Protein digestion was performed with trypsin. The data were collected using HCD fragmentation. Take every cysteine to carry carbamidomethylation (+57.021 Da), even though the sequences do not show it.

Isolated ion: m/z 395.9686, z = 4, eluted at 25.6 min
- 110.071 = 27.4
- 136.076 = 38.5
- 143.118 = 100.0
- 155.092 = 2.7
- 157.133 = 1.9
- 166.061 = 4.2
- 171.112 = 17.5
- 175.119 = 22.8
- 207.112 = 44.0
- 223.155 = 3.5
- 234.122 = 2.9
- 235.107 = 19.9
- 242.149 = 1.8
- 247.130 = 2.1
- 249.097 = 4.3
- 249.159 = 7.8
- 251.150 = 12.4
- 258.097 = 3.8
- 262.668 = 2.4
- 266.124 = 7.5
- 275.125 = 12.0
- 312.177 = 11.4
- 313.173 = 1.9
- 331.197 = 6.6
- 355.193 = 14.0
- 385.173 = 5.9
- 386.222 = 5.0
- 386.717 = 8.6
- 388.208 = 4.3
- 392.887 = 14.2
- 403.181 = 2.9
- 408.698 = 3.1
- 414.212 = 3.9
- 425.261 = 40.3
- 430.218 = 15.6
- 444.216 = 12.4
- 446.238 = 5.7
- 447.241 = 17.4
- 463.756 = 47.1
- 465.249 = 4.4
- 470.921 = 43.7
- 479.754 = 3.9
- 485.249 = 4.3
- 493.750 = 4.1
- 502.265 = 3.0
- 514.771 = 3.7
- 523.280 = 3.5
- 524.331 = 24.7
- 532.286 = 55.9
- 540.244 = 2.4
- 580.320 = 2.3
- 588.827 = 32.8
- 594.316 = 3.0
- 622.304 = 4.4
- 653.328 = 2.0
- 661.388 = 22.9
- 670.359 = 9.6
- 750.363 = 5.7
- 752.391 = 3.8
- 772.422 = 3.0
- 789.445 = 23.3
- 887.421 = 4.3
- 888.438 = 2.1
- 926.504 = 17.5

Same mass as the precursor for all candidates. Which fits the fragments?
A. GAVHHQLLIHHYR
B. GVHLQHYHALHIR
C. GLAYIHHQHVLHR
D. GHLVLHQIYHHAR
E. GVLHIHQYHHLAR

Option: C; peptide: GLAYIHHQHVLHR.

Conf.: near certain, 99%
Peak annotations: 110.071 immonium H; 136.076 immonium Y; 143.118 a2; 171.112 b2; 175.119 y1; 207.112 internal AY-CO; 223.155 internal IH-CO; 235.107 internal AY; 242.149 b3; 247.130 internal HH-CO; 251.150 internal IH; 262.668 y4^2+; 266.124 internal HQ; 275.125 internal HH; 312.177 y2; 331.197 y5^2+; 355.193 y8^3+; 386.717 y6-NH3^2+; 388.208 internal IHH; 392.887 y9^3+; 403.181 internal HHQ; 414.212 internal YIH; 425.261 y3; 447.241 y10^3+; 463.756 y7^2+; 470.921 y11^3+; 485.249 internal AYIH; 524.331 y4; 532.286 y8^2+; 540.244 internal HHQH; 580.320 y9-NH3^2+; 588.827 y9^2+; 661.388 y5; 670.359 y10^2+; 772.422 y6-NH3; 789.445 y6; 926.504 y7